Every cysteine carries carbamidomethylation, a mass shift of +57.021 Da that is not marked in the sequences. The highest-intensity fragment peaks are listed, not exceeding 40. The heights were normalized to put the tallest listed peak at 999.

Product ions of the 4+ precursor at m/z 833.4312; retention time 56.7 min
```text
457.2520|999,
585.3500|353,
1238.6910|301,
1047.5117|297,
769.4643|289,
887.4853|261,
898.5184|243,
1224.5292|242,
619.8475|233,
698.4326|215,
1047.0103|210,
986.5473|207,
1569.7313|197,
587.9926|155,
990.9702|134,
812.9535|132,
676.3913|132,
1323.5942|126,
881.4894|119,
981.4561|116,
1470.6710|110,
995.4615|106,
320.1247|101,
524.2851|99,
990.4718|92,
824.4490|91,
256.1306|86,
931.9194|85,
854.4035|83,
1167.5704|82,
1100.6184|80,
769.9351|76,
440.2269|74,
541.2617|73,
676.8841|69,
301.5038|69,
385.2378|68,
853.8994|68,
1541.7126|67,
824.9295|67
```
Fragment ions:
mz,ion
457.2520,y4
585.3500,y5 +K
698.4326,y6 +L
769.4643,y7 +A
385.2378,y7++
898.5184,y8 +E
1238.6910,y12
619.8475,y12++
676.3913,y13++ +L
812.9535,y16++ +SSV
881.4894,y17++ +H
587.9926,y17+++
995.4615,b9
1224.5292,b12 +GGD
1323.5942,b13 +V
1470.6710,b14 +F
1569.7313,b15 +V
853.8994,b16++ +H
990.4718,b19++ +SSV
1047.0103,b20++ +L
1167.5704,b23++ +PSG
440.2269,y4-NH3
931.9194,b18-H2O++
981.4561,b19-H2O++
541.2617,internal-PSGVEA
854.4035,b16++ isotope
990.9702,b19++ isotope
1047.5117,b20++ isotope
Putative IDs:
  GFGFLSRDDGGDVFVHSSVLPSGVEALKPGQR (90%)
Mods: none
Molecular formula: C148H228N42O46
Monoisotopic mass: 3329.6793 Da
Mass error: +4.9 ppm
Matched intensity: 81%
Cleavages seen: 14 of 31
Stretches of unproven order: G1-D9, G10-D12, S17-V19, P21-G23, P29-R32

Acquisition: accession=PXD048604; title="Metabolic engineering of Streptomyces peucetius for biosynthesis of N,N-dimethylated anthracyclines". The sample is from Streptomyces peucetius subsp. caesius. The sample was digested using trypsin. Mass spectrometer: Q Exactive HF. Fragmentation method: HCD.